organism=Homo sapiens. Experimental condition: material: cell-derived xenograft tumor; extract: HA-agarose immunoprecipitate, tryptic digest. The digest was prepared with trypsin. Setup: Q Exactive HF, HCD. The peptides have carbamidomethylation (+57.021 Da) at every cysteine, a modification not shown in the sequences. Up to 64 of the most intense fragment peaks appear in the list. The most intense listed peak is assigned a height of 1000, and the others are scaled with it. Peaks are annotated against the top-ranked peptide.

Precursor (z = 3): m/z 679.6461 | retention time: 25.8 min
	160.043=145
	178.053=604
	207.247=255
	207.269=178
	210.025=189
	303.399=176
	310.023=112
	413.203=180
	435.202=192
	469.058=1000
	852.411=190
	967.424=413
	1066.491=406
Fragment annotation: 967.424 y8, 1066.491 y9, 435.202 y3, 852.411 y7, 413.203 b4
Leading candidate: [Gln->pyro-Glu]-QTVTGGDSEIVDGFNVCQK
ID confidence: 0.90
Molecular formula: C85H133N23O33S; Share of listed intensity explained: 34%; Cleavages seen: 5 of 18; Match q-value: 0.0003; From protein: Gamma-butyrobetaine dioxygenase (BBOX1, O75936); Residues: 222-240; Protein's organism: Homo sapiens; Observed mass: 2035.916 Da; Stretches of unproven order: Q1-T4, G5-I10, G13-V16, C17-K19